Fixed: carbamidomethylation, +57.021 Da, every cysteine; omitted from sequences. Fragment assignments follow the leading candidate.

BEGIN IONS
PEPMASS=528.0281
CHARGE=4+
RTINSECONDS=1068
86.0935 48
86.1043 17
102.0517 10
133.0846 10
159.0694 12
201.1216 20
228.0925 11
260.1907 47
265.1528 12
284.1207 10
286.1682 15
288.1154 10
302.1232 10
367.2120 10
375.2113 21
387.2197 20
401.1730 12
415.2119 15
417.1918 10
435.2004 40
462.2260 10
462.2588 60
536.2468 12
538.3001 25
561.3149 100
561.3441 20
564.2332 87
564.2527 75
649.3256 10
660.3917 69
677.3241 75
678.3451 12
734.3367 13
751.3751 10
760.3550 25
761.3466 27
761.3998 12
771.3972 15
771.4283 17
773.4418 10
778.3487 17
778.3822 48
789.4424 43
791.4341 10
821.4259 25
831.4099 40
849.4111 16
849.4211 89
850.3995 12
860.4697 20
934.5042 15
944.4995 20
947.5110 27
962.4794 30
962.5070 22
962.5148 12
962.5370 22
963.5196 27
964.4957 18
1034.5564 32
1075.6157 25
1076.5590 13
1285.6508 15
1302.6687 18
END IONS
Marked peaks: 86.0935 immonium L/I, 417.1918 b3-18, 435.2004 b3, 462.2588 y4, 536.2468 a4, 538.3001 b9^2, 561.3149 y5, 564.2332 b4, 660.3917 y6, 677.3241 b5, 760.3550 b6-18, 761.3466 b6-17, 771.4283 y7-18, 773.4418 y15^2, 778.3822 b6, 789.4424 y7, 831.4099 b7-18, 849.4111 b7, 860.4697 y8, 934.5042 a8, 944.4995 b8-18, 947.5110 y9, 962.5070 b8, 1034.5564 y10, 1302.6687 b12-18
Sequence: RYDELTALLSSAEVVSDIK
Confidence in the match: 99%
Mods: none
Formula: C92H153N23O33
Theoretical neutral mass: 2108.1001 Da
Precursor error: -8.0 ppm
Intensity explained: 54%
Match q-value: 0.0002
Organism: Helicobacter pylori
Residues the ladder does not order: R1-D3, S16-K19

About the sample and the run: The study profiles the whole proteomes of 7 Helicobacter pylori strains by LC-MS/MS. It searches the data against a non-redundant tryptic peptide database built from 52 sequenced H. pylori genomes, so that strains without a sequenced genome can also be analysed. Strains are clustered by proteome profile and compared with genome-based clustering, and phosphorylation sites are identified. Experimental condition: organism: Helicobacter pylori. Cleaved with trypsin.